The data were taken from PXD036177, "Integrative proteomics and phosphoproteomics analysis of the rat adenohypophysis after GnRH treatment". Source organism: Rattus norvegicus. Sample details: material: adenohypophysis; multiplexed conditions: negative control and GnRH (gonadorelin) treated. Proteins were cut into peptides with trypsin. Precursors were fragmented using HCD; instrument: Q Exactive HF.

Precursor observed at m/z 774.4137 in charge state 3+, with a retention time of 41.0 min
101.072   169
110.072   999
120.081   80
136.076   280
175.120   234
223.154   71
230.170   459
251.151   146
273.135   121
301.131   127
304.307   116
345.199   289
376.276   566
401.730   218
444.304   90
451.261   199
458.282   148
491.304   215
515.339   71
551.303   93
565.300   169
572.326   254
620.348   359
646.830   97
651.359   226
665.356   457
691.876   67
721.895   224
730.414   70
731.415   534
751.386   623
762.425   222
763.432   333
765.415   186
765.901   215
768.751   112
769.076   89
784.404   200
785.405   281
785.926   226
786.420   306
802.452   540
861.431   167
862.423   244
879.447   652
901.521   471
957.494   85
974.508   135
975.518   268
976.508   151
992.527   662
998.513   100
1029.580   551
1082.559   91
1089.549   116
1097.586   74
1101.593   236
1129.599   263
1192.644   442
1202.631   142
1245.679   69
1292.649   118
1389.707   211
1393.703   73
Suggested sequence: [+229.1629]-TLATDAVQYHLQMEDK[+229.1629]
Posterior probability: 0.99
Other possibilities: -
Molecular formula: C96[13C]8H167N23[15N]2O32S
Monoisotopic mass: 2320.2139 Da
Mass error: +2.3 ppm
Share of listed intensity explained: 64%
Bond coverage: 13 of 15
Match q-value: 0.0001
Protein: Fibronectin type III domain containing 3a (Fndc3a, A0A8I6AXU9)
Neutral mass: 2320.219 Da
Order taken from the database: T1-L2, T4-D5
Annotation:
  376.276 y1
  491.304 y2
  620.348 y3
  751.386 y4
  879.447 y5
  992.527 y6
  1129.599 y7
  565.300 y7^2
  1292.649 y8
  646.830 y8^2
  444.304 b2
  515.339 b3
  731.415 b5
  802.452 b6
  901.521 b7
  1029.580 b8
  1192.644 b9
  665.356 b10^2
  721.895 b11^2
  785.926 b12^2
  861.431 y5-H2O
  862.423 y5-NH3
  223.154 int HL-CO
  251.151 int HL
  273.135 int YH-CO
  301.131 int YH
  101.072 Imm-Q
  110.072 Imm-H
  136.076 Imm-Y
  230.170 tag ion
Probably mixed in: [+229.1629]-DLNPDVNVFQR/2 at m/z 773.42, with y1 175.120, b2 458.282, b3 572.326, y6 762.425, b5 784.404, y8 974.508